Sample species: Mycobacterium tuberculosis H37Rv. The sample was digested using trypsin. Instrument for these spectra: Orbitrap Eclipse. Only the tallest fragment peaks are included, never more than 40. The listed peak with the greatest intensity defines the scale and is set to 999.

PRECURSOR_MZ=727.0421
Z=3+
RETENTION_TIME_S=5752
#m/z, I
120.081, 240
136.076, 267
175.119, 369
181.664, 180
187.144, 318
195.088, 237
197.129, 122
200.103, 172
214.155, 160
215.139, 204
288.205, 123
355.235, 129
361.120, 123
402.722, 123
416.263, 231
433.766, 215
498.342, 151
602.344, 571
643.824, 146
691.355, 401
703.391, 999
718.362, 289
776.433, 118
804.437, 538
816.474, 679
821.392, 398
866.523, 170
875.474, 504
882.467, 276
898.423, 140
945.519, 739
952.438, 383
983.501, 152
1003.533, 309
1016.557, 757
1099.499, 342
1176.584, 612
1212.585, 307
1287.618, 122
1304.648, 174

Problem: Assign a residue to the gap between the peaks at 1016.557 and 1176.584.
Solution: A gap of 160.027 fits cysteine (C) with carbamidomethylation, residue mass 160.031.

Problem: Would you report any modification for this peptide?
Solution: Yes. Modification entry: carbamidomethylation on C12.

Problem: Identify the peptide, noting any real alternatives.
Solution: GHPLGATGLAQC(+57.02)AELTWQLR
P(correct): 99%
Lower-ranked matches: none close

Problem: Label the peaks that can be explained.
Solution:
m/z 175.119: y1
m/z 187.144: int LT-CO
m/z 195.088: b2
m/z 197.129: int LT-H2O
m/z 200.103: int AQ
m/z 215.139: int LT
m/z 288.205: y2
m/z 361.120: int C(+57.02)AE
m/z 402.722: b9^2
m/z 416.263: y3
m/z 602.344: y4
m/z 643.824: y10-H2O^2
m/z 691.355: b8
m/z 703.391: y5
m/z 804.437: b9
m/z 816.474: y6
m/z 875.474: b10
m/z 945.519: y7
m/z 1003.533: b11
m/z 1016.557: y8
m/z 1176.584: y9
m/z 1287.618: y10-NH3
m/z 1304.648: y10

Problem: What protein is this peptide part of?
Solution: propanoyl-CoA C-acyltransferase (ltp1, O33332), residues 347 to 366.